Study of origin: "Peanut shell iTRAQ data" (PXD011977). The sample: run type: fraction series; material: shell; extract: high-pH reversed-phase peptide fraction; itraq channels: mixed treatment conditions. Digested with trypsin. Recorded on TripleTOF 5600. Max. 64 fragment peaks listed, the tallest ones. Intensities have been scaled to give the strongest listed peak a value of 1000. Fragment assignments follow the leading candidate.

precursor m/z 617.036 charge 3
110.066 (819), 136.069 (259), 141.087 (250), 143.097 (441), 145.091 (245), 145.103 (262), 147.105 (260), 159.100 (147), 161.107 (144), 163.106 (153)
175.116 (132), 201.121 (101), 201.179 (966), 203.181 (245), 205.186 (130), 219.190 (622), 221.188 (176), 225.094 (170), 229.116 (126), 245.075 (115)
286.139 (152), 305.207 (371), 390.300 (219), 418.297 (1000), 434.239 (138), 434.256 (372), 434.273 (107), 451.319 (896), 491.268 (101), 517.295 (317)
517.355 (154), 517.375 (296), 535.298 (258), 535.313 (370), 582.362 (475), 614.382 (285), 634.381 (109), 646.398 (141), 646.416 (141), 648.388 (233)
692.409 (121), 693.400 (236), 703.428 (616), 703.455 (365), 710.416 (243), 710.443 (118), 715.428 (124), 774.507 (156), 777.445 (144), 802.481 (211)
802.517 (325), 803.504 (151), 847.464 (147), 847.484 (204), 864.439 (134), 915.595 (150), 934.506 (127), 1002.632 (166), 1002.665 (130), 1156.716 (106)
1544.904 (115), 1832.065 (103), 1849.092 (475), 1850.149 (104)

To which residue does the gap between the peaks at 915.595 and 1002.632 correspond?
Spacing 87.037 -> serine (S), residue mass 87.032.

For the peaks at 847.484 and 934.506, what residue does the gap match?
Gap of 87.022 observed, consistent with residue mass 87.032 for serine (S).

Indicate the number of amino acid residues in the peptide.
Residue count: 11.

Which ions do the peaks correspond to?
451.319: y_1 +K(+304.21); 582.362: y_2 +M; 710.416: y_3 +Q; 847.484: y_4 +H; 934.506: y_5 +S; 418.297: b_1 +(+304.21)-I; 517.355: b_2 +V; 646.416: b_3 +E; 703.428: b_4 +G; 915.595: b_6 +VL; 1002.632: b_7 +S; 634.381: b_9(2+) +HQ; 692.409: y_3-H2O; 693.400: y_3-NH3; 390.300: a_1; 1849.092: precursor; 286.139: internal-VEG

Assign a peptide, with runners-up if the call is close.
(+304.21)-IVEGVLSHQMK(+304.21)
Est. probability: 0.99

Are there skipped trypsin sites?
Missed sites: 0.

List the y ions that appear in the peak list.
y1, y2, y3, y4 and y5.

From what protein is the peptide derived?
ERBB-3 BINDING PROTEIN 1 (Ahy_B04g071034, A0A444ZJQ9), residues 179 to 189 (shared; other genes: 2).

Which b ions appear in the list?
b1, b2, b3, b4, b6, b7 and b9.